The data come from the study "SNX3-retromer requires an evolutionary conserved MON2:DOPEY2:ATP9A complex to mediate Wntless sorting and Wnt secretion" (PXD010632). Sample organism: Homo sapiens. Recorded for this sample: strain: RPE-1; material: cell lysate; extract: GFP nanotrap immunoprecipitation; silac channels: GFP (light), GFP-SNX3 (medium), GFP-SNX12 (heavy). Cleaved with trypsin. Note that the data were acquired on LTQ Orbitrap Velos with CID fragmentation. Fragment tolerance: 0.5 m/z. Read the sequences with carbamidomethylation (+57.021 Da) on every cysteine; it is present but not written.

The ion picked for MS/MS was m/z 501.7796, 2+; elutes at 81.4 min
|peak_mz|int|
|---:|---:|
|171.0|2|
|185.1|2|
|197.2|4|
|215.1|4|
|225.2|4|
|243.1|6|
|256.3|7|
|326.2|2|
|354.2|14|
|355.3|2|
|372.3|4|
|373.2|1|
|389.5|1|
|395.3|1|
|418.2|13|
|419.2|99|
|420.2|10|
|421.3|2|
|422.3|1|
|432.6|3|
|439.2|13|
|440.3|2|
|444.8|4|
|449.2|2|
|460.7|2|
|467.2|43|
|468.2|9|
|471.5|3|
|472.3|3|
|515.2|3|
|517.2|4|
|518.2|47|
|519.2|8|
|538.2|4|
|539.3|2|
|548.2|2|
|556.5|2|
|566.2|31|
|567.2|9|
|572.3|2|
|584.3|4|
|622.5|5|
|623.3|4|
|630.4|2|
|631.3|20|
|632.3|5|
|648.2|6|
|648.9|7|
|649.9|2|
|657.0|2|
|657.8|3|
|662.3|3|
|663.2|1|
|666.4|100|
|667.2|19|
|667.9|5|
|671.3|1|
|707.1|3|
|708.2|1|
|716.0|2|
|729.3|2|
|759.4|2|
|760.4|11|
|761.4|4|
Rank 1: ELELVYAR[+10.0083] [almost certain]
Error: +2.5 ppm
Intensity explained: 57%
Cleavages seen: 5 of 7
From protein: Major vault protein (MVP, Q14764)
Order taken from the database: E1-L2, A7-R8
Assignments: 256.3 = y2, 419.2 = y3, 518.2 = y4, 631.3 = y5, 760.4 = y6, 243.1 = b2, 584.3 = b5, 225.2 = b2-18, 354.2 = b3-18, 467.2 = b4-18, 566.2 = b5-18, 215.1 = a2, 355.3 = b3-18 M+1, 420.2 = y3 M+1, 468.2 = b4-18 M+1, 519.2 = y4 M+1, 567.2 = b5-18 M+1, 632.3 = y5 M+1, 761.4 = y6 M+1